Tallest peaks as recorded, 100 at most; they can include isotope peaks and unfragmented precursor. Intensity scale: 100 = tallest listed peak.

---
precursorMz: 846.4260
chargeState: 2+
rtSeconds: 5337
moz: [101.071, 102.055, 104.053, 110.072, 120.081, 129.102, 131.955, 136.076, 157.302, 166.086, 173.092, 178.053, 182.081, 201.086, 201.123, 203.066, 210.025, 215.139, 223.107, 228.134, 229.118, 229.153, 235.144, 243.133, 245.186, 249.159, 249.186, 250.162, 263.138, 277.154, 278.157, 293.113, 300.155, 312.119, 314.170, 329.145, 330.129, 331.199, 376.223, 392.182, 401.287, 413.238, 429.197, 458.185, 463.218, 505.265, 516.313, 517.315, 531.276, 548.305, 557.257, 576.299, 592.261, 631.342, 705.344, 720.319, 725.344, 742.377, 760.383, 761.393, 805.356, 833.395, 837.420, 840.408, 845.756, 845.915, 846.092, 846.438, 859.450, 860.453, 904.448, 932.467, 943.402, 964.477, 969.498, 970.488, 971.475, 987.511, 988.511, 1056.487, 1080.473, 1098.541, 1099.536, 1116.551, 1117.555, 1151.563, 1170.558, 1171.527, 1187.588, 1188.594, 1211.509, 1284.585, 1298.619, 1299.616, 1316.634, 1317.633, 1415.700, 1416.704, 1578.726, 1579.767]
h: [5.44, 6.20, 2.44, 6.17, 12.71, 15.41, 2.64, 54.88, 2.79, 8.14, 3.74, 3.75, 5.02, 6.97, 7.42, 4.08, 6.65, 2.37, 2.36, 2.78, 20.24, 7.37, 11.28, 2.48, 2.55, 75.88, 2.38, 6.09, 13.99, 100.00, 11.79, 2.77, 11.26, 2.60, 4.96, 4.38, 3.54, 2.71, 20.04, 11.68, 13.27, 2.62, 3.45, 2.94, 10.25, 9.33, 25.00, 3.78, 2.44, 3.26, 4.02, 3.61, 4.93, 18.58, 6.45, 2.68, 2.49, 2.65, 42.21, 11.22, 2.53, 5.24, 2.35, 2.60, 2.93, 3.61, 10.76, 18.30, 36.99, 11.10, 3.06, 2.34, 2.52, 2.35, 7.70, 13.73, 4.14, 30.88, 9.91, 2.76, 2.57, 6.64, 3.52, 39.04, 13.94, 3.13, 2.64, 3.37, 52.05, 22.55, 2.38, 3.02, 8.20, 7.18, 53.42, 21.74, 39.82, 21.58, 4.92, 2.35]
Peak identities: y2 +LL at 245.19, y3 +R at 401.29, y4 +D at 516.31, y5 +D at 631.34, y6 +E at 760.38, y7 +V at 859.45, y8 +Q at 987.51, y9 +E at 1116.55, y10 +A at 1187.59, y11 +E at 1316.63, y12 +V at 1415.70, b2 +IY at 277.15, b3 +V at 376.22, b4 +E at 505.27, b5 +A at 576.30, b6 +E at 705.34, b7 +Q at 833.40, b8 +V at 932.47, y6-H2O at 742.38, y8-H2O at 969.50, y8-NH3 at 970.49, y9-H2O at 1098.54, y10-NH3 at 1170.56, y11-H2O at 1298.62, a2 at 249.16, a5 at 548.31, precursor-H2O++ at 837.42, int. EA-CO at 173.09, int. EA at 201.09, int. VE-CO at 201.12, int. QV at 228.13, int. VE at 229.12, int. YV-CO at 235.14, int. YV at 263.14, int. VEA at 300.16, int. EAE-H2O at 312.12, int. AEQ at 329.15, int. EAE at 330.13, int. YVE at 392.18, int. VEAE at 429.20, int. EAEQ at 458.19, int. YVEA at 463.22, immonium Q at 101.07, immonium E at 102.06, immonium Y at 136.08, a2 isotope at 250.16, b2 isotope at 278.16, y4 isotope at 517.32, y6 isotope at 761.39, y7 isotope at 860.45, y8 isotope at 988.51, y9-H2O isotope at 1099.54, y9 isotope at 1117.56, y10 isotope at 1188.59, y11-H2O isotope at 1299.62, y11 isotope at 1317.63, y12 isotope at 1416.70
Top candidate: IYVEAEQVEDDRLL 99%
Formula: C74H118N18O27
Calculated mass: 1690.8414 Da
Matched intensity: 83%
From protein: Puromycin-sensitive aminopeptidase (NPEPPS, P55786)
Location: 506-519
Precursor neutral mass: 1690.837 Da
Residues whose order the peaks leave open: I1-Y2

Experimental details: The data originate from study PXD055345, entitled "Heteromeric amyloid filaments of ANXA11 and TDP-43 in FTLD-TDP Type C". The specimen is from Homo sapiens. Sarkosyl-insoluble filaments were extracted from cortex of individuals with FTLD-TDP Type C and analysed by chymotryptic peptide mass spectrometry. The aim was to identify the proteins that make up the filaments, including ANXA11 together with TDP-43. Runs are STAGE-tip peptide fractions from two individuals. Sample details: material: prefrontal cortex, sarkosyl-insoluble filament extract; clinical group: FTLD-TDP type C; extract: sarkosyl-insoluble, chymotrypsin digest; fraction: 1. Digestion: chymotrypsin. The spectra come from Q Exactive Plus, and fragmentation was by HCD.